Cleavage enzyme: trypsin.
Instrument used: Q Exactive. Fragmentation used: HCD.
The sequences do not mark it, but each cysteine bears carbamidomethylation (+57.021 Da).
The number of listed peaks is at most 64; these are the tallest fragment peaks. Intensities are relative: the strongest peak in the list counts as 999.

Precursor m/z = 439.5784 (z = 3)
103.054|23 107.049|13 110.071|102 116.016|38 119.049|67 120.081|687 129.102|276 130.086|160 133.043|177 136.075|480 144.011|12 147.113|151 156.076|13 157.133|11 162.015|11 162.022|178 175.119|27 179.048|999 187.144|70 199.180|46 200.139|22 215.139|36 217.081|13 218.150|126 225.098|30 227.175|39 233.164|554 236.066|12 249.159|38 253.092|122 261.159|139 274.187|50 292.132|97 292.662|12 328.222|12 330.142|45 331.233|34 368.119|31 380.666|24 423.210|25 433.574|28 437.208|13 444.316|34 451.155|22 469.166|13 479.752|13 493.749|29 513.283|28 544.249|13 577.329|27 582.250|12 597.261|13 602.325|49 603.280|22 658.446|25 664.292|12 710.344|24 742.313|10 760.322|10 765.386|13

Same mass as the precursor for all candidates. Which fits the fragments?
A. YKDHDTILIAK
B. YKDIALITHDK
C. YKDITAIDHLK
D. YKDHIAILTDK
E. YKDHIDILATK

A, which is YKDHDTILIAK. Matching b and y ions: 13 for A, 3 for B, 3 for C, 4 for D and 4 for E.

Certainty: 0.99
Ions assigned: 147.113 = y1, 218.150 = y2, 331.233 = y3, 444.316 = y4, 658.446 = y6, 513.283 = y9^2, 577.329 = y10^2, 544.249 = b4, 330.142 = b5^2, 760.322 = b6, 380.666 = b6^2, 437.208 = b7^2, 493.749 = b8^2, 129.102 = y1-18, 130.086 = y1-17, 200.139 = y2-18, 742.313 = b6-18, 433.574 = precursor-18^3, 328.222 = internal-TIL, 368.119 = internal-DHD, 469.166 = internal-DHDT, 110.071 = Imm-H, 136.075 = Imm-Y